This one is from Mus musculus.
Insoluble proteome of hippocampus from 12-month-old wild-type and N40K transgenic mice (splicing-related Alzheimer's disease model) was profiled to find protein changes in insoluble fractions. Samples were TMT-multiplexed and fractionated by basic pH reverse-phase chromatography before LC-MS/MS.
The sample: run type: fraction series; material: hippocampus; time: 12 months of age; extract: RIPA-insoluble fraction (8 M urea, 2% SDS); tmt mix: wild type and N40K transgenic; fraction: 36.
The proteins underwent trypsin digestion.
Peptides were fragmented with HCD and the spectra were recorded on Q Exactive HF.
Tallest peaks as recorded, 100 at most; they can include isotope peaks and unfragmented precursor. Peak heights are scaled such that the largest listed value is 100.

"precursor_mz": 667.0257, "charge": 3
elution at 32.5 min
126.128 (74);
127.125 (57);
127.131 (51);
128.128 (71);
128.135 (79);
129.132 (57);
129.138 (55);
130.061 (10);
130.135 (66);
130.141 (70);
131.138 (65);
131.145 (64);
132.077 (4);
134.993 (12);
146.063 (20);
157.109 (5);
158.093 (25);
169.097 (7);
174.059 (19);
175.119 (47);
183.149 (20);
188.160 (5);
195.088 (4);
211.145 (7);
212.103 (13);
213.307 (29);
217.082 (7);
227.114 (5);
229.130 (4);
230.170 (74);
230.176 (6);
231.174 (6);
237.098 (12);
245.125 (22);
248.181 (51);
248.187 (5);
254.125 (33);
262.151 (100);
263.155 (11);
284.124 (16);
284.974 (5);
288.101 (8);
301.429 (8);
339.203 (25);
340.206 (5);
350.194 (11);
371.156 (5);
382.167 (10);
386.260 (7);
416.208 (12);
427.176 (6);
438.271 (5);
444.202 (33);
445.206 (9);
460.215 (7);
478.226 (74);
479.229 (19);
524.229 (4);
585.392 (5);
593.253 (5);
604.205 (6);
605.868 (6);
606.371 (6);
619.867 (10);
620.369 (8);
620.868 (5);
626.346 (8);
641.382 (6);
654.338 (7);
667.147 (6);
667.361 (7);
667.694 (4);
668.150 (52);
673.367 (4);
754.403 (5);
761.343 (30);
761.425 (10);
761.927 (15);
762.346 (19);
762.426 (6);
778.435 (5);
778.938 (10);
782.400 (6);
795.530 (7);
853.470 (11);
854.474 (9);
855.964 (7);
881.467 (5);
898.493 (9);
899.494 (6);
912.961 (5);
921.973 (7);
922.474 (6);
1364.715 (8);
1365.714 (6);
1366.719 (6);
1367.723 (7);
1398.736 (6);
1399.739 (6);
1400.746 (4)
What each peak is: 175.119 = y1 +R, 262.151 = y2 +S, 478.226 = y4 +SE, 593.253 = y5 +D, 761.343 = y7 +PA, 673.367 = y10²⁺ +QVK[+229.1629], 778.435 = y12²⁺ +PI, 174.059 = b1 +[+42.0106]-M, 288.101 = b2 +N, 444.202 = b3 +R, 654.338 = b5 +PI, 782.400 = b6 +Q, 881.467 = b7 +V, 619.867 = b8²⁺ +K[+229.1629], 761.425 = b11²⁺ +PAD, 157.109 = y1-H2O, 158.093 = y1-NH3, 245.125 = y2-NH3, 460.215 = y4-H2O, 427.176 = b3-NH3, 524.229 = b4-NH3, 146.063 = a1, 416.208 = a3, 626.346 = a5, 754.403 = a6, 853.470 = a7, 169.097 = int PA, 183.149 = int PI-CO, 211.145 = int PI, 217.082 = int SE, 284.124 = int PAD, 339.203 = int PIQ, 371.156 = int PADS, 438.271 = int PIQV, 585.392 = int QVK[+229.1629], 641.382 = int K[+229.1629]PAD, 795.530 = int PIQVK[+229.1629], 230.170 = whole tag, 126.128 = reporter, 127.125 = reporter, 127.131 = reporter, 128.128 = reporter, 128.135 = reporter, 129.132 = reporter, 129.138 = reporter, 130.135 = reporter, 130.141 = reporter, 131.138 = reporter, 131.145 = reporter, 231.174 = whole tag isotope, 263.155 = y2 isotope, 340.206 = int PIQ isotope, 445.206 = b3 isotope, 479.229 = y4 isotope, 620.369 = b8²⁺ isotope, 620.868 = b8²⁺ 2nd isotope, 761.927 = b11²⁺ isotope, 762.346 = y7 isotope, 762.426 = b11²⁺ 2nd isotope, 854.474 = a7 isotope
Putative peptide: [+42.0106]-MNRPIQVK[+229.1629]PADSESR, probability 0.99
PTMs: acetylation on the N-terminus and a TMT 6/10/11-plex tag on K8 | Theoretical neutral mass: 1998.0519 Da | Intensity explained: 78% | Bond coverage: 11 of 14 | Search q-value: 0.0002